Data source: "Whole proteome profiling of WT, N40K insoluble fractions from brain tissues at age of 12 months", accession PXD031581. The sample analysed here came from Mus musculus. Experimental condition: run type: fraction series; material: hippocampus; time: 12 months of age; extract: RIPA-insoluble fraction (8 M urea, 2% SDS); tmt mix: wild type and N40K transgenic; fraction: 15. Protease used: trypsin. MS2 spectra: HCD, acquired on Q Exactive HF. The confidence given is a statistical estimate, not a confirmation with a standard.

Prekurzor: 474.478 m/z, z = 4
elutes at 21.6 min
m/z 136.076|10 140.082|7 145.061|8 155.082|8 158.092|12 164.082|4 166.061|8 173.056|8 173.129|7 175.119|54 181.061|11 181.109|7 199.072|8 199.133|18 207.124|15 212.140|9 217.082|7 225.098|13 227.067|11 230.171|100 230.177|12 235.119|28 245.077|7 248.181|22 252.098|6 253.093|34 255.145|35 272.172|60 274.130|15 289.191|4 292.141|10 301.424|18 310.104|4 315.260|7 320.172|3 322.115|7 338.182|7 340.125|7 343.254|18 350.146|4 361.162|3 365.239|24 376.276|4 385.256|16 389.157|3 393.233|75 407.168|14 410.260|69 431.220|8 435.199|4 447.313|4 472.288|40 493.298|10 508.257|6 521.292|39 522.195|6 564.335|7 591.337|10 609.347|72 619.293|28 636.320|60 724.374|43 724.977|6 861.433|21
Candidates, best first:
- (tmt)-YQDEDGPHDHSLPR (confident)
Modifications: a TMT 6/10/11-plex tag on the N-terminus | Theoretical neutral mass: 1893.8808 Da | Matched intensity: 76% | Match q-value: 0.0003 | Observed mass: 1893.883 Da
Matched peaks: 136.076 -> imm. Y, 145.061 -> int. DG-CO, 155.082 -> int. GP, 158.092 -> y_1-NH3, 173.056 -> int. DG, 175.119 -> y_1, 207.124 -> int. PH-CO, 217.082 -> int. DE-CO, 225.098 -> int. HS, 227.067 -> int. DE-H2O, 230.171 -> cleaved tag, 235.119 -> int. PH, 245.077 -> int. DE, 253.093 -> int. HD, 255.145 -> y_2-NH3, 272.172 -> y_2, 292.141 -> int. GPH, 320.172 -> int. HSL-H2O, 322.115 -> int. DHS-H2O, 338.182 -> int. HSL, 340.125 -> int. DHS, 350.146 -> int. PHD, 365.239 -> a_1, 385.256 -> y_3, 393.233 -> b_1, 407.168 -> int. DGPH, 431.220 -> y_7++, 472.288 -> y_4, 493.298 -> a_2, 508.257 -> y_9++, 521.292 -> b_2, 591.337 -> y_5-H2O, 609.347 -> y_5, 619.293 -> b_3-NH3, 636.320 -> b_3, 724.374 -> y_6, 861.433 -> y_7